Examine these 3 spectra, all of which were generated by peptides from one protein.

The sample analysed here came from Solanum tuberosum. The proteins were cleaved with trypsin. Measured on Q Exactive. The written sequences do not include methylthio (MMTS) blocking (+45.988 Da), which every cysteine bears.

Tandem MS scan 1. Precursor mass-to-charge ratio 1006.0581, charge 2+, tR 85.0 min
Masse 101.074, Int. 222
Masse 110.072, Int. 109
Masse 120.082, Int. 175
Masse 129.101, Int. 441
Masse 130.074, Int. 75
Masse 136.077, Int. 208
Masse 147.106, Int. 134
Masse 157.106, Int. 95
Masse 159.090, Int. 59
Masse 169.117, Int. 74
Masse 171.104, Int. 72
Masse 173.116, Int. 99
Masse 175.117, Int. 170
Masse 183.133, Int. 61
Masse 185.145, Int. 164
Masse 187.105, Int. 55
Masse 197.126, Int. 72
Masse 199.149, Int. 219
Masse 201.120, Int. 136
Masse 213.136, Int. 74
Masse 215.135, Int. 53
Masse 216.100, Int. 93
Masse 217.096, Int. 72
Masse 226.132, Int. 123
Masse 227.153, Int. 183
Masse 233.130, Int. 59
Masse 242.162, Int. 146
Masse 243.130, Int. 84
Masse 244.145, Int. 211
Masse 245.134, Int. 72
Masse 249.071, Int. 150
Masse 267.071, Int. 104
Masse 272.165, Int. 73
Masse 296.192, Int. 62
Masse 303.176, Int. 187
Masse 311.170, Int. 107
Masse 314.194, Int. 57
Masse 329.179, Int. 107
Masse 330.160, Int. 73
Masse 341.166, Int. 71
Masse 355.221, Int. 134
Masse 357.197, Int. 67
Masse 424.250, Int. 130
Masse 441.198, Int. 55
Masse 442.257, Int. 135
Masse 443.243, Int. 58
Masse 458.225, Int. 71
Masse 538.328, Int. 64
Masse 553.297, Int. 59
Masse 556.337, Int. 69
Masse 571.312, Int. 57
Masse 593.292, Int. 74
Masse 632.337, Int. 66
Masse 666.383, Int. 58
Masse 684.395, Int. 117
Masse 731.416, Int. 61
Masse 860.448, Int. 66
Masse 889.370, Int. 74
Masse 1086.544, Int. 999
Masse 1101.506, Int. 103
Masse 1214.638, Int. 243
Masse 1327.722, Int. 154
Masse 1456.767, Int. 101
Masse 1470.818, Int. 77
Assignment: LLQSLELKPEEVSLEQR (confident)
Marked peaks: 175.117 (y1), 303.176 (y2), 458.225 (QSLE internal), 538.328 (b5-NH3), 632.337 (y5), 666.383 (b6-H2O), 684.395 (b6), 860.448 (y7), 1086.544 (y9), 1214.638 (y10), 1327.722 (y11), 1456.767 (y12)

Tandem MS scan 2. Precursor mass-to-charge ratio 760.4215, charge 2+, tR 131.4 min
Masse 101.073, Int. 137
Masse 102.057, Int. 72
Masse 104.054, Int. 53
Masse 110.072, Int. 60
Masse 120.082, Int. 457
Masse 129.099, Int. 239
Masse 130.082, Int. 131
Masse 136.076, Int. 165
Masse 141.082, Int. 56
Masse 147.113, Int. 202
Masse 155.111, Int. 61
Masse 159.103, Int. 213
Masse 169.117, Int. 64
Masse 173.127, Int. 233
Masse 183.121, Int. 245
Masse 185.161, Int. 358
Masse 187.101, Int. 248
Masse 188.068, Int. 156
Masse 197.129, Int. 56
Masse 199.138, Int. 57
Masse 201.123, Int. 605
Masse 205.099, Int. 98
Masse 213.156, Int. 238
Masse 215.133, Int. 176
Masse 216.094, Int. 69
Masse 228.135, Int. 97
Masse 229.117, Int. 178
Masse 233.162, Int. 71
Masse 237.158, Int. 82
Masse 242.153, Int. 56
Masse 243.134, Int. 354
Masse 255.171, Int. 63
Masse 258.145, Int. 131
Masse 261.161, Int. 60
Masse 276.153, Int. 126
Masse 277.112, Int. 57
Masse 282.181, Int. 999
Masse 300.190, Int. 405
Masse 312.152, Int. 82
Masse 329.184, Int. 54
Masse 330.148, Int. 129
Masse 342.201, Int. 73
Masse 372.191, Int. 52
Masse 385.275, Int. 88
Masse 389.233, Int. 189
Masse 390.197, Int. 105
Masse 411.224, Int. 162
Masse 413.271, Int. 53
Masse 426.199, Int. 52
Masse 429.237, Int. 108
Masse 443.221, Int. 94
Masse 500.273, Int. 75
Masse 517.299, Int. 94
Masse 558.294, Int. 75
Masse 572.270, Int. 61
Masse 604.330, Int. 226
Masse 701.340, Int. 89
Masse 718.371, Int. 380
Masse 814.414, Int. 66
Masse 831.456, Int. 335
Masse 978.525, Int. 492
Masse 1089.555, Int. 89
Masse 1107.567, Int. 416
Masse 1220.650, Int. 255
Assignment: LSVLEFLNSQLEK (confident)
Marked peaks: 120.082 (F immonium), 147.113 (y1), 173.127 (a2), 201.123 (b2), 228.135 (LN internal), 243.134 (LE internal), 258.145 (y2-H2O), 261.161 (FL internal), 276.153 (y2), 282.181 (b3-H2O), 300.190 (b3), 329.184 (SQL internal), 342.201 (VLE internal), 413.271 (b4), 429.237 (SVLE internal), 443.221 (LNSQ internal), 500.273 (y4-NH3), 517.299 (y4), 604.330 (y5), 701.340 (y6-NH3), 718.371 (y6), 831.456 (y7), 978.525 (y8), 1089.555 (y9-H2O), 1107.567 (y9), 1220.650 (y10)

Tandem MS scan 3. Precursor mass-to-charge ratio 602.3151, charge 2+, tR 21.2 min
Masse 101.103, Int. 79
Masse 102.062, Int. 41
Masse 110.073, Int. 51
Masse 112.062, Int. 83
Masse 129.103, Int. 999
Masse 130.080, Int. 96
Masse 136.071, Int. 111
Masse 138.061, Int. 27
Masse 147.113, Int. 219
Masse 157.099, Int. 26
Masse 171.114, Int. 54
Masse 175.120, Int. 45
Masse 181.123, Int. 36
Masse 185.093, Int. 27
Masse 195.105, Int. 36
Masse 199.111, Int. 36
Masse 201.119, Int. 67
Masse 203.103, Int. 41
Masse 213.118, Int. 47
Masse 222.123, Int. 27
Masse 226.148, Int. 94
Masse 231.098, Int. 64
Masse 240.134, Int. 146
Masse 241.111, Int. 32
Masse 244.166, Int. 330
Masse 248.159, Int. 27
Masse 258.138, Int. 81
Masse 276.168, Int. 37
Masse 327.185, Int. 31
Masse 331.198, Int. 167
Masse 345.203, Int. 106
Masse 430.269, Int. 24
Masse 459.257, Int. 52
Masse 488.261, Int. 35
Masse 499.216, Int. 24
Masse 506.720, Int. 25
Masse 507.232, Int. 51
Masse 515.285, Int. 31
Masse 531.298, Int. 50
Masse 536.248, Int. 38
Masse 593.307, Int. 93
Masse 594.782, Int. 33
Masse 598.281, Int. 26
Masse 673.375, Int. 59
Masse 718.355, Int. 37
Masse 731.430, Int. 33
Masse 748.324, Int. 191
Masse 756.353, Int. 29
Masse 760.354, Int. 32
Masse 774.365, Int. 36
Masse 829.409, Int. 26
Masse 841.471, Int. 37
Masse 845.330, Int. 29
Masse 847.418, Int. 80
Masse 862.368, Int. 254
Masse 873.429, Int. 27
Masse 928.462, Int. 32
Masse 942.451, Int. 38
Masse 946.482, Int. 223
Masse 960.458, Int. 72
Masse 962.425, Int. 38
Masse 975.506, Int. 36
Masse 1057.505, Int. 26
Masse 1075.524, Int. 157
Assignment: KESGEAATVSPK (confident)
Marked peaks: 129.103 (y1-H2O), 147.113 (y1), 240.134 (b2-H2O), 244.166 (y2), 331.198 (y3), 430.269 (y4), 593.307 (precursor-H2O²⁺), 673.375 (y7), 756.353 (b8-H2O), 774.365 (b8), 873.429 (b9), 928.462 (y10-H2O), 942.451 (b10-H2O), 946.482 (y10), 960.458 (b10), 1057.505 (b11), 1075.524 (y11)

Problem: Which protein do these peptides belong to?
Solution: RING-type domain-containing protein (KY290_006147, A0ABQ7WGL6).

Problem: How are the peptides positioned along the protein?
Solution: KESGEAATVSPK (33-44), LLQSLELKPEEVSLEQR (382-398), LSVLEFLNSQLEK (400-412).

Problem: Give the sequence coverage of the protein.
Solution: The coverage comes to 42 of 415 residues, or 10%.